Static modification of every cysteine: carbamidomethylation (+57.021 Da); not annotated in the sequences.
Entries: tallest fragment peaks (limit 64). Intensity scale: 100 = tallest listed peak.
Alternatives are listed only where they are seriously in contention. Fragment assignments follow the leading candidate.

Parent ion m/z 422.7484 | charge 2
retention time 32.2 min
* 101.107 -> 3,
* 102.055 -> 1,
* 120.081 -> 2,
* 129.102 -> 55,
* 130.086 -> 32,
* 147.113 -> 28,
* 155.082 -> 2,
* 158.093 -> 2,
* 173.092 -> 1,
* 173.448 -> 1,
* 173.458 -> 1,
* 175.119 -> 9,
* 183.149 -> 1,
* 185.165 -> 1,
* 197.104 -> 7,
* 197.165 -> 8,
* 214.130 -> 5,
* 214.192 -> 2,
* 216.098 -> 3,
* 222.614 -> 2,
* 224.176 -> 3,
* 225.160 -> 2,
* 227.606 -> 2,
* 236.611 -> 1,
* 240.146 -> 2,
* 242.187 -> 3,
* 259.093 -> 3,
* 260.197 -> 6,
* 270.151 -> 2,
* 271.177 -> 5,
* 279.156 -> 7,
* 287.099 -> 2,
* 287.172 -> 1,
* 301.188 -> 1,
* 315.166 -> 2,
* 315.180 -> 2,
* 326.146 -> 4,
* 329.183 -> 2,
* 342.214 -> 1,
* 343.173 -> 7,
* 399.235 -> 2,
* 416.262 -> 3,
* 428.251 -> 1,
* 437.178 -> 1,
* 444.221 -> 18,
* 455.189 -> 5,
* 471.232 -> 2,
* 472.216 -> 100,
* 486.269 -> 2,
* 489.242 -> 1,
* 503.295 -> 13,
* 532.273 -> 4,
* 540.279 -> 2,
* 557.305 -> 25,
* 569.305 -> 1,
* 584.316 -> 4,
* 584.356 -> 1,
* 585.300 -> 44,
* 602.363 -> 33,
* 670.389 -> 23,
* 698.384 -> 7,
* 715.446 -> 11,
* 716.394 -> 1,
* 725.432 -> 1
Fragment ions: 147.113 is y1, 260.197 is y2, 214.130 is b2, 343.173 is b3, 472.216 is b4, 236.611 is b4^2, 585.300 is b5, 698.384 is b6, 129.102 is y1-H2O, 130.086 is y1-NH3, 197.104 is b2-NH3, 326.146 is b3-NH3, 455.189 is b4-NH3, 227.606 is b4-H2O^2, 315.180 is a3, 444.221 is a4, 557.305 is a5, 670.389 is a6, 259.093 is int. EE, 101.107 is imm K, 102.055 is imm E
Peptide: GREEILK (0.95)
Mods: none
Molecular formula: C36H65N11O12
Calculated monoisotopic mass: 843.4814 Da
Precursor error: +1.0 ppm
Cleavages seen: 5 of 6
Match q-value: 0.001
Observed mass: 843.482 Da
Stretches of unproven order: G1-R2
Apparently also in the isolation window: KIVSGAIR (2+), giving 175.119 is y1, 242.187 is b2, 416.262 is y4, 503.295 is y5, 602.363 is y6, 715.446 is y7

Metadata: The analysed material came from Fusobacterium nucleatum subsp. nucleatum ATCC 23726. Sample details: strain: ATCC 23726; material: cells; genome: NZ_CP028109.1. The digesting enzyme was trypsin. Instrument used: Orbitrap Fusion. Fragmentation used: HCD.